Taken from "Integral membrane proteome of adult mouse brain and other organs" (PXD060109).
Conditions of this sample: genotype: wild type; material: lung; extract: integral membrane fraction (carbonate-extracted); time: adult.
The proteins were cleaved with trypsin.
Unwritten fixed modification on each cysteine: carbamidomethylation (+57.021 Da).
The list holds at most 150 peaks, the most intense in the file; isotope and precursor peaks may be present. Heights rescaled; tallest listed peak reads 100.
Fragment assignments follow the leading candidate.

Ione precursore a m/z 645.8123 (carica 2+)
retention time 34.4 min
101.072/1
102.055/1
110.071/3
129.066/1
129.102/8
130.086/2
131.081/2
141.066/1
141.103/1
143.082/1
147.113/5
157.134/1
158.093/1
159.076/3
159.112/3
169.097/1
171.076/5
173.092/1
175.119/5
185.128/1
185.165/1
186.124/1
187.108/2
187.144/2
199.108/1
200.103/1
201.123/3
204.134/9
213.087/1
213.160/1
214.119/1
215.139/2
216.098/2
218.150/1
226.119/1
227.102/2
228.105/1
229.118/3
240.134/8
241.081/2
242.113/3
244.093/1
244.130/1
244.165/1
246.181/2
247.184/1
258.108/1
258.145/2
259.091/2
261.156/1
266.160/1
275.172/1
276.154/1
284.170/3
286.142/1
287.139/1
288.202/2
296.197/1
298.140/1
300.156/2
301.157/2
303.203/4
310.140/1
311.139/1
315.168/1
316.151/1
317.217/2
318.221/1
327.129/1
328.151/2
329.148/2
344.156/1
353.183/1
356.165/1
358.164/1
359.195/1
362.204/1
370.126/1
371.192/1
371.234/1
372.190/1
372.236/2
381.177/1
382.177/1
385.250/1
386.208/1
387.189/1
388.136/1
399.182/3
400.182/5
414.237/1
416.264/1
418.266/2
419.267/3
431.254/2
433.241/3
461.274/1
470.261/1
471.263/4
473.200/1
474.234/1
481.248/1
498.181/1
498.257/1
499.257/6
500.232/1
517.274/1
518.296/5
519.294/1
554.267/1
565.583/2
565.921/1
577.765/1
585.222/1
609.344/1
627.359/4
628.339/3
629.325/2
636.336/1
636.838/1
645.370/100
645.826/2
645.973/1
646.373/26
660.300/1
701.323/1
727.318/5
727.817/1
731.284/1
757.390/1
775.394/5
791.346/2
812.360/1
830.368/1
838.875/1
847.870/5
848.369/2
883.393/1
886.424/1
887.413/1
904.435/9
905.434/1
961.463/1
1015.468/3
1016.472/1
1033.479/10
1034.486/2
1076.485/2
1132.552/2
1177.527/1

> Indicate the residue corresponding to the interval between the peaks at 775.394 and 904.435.
Difference 129.041, in line with glutamate (E) (residue mass 129.043).

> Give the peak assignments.
147.11 is y1 +K, 204.13 is y2 +G, 303.20 is y3 +V, 518.30 is y5 +SQ, 775.39 is y7 +EQ, 904.44 is y8 +E, 1033.48 is y9 +E, 1132.55 is y10 +V, 159.08 is b2 +AS, 258.15 is b3 +V, 387.19 is b4 +E, 129.10 is y1-H2O, 130.09 is y1-NH3, 186.12 is y2-H2O, 187.11 is y2-NH3, 414.24 is y4-NH3, 628.34 is y6-H2O, 629.33 is y6-NH3, 315.17 is y6-NH3 2+, 757.39 is y7-H2O, 886.42 is y8-H2O, 887.41 is y8-NH3, 1015.47 is y9-H2O, 141.07 is b2-H2O, 240.13 is b3-H2O, 131.08 is a2, 359.20 is a4, 298.14 is SVE-H2O internal, 316.15 is SVE internal, 344.16 is QSQ internal, 370.13 is EEE-H2O internal, 372.19 is SQVG internal, 388.14 is EEE internal, 473.20 is EQSQ internal, 101.07 is imm Q, 102.06 is imm E, 905.43 is y8 isotope, 1016.47 is y9-H2O isotope, 1034.49 is y9 isotope

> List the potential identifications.
ASVEEEQSQVGK
Confidence in the match: high, 99%

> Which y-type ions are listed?
y1, y2, y3, y5, y7, y8, y9 and y10.

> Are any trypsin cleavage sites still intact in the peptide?
No, none.

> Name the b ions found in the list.
b2, b3 and b4.